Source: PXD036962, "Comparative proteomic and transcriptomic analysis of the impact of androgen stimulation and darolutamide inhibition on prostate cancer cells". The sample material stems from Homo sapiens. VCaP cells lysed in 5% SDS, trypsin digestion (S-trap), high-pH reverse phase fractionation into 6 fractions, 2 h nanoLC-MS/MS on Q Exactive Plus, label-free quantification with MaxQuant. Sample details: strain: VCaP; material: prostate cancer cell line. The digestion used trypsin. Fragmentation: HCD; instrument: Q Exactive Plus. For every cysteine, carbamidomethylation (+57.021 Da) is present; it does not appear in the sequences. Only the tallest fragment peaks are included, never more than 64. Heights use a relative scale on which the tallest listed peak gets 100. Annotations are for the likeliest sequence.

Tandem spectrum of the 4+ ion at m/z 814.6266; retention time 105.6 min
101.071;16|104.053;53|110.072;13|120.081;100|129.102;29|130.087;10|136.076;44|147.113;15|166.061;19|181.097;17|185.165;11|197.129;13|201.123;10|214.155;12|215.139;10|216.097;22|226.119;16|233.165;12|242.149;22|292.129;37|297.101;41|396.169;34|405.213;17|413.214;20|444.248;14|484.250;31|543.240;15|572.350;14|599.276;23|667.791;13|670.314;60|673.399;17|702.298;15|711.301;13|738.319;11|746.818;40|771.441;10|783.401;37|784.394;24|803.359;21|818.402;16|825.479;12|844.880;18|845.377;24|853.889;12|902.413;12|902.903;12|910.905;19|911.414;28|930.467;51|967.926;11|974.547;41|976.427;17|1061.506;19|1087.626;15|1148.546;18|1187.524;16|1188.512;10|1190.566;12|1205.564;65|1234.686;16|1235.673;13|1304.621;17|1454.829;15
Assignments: 147.113 is y1 +K, 413.214 is y3 +HE, 484.250 is y4 +A, 599.276 is y5 +D, 670.314 is y6 +A, 783.401 is y7 +I, 930.467 is y8 +F, 1061.506 is y9 +M, 1148.546 is y10 +S, 1205.564 is y11 +G, 1304.621 is y12 +V, 667.791 is b11²⁺, 711.301 is b12²⁺ +S, 746.818 is b13²⁺ +A, 803.359 is b14²⁺ +L, 853.889 is b15²⁺ +T, 910.905 is b16²⁺ +N, 976.427 is b17²⁺ +M, 129.102 is y1-H2O, 130.087 is y1-NH3, 226.119 is b2-H2O, 702.298 is b12-H2O²⁺, 844.880 is b15-H2O²⁺, 845.377 is b15-NH3²⁺, 967.926 is b17-NH3²⁺, 197.129 is int LT-H2O, 215.139 is int LT, 216.097 is int QS, 292.129 is int SGF, 101.071 is Imm-Q, 104.053 is Imm-M, 110.072 is Imm-H, 120.081 is Imm-F, 911.414 is b16²⁺ 13C
Match: DKEEEHQSGFFSALTNMVGSMFIADAHEK - confident
Modifications: none
Formula: C141H211N37O48S2
Calculated mass: 3254.4649 Da
Share of listed intensity explained: 63%
Bond coverage: 17 of 28
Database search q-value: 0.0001
Protein match: Armadillo-like helical domain-containing protein 3 (ARMH3, Q5T2E6)
Location: 261-289
Organism: Homo sapiens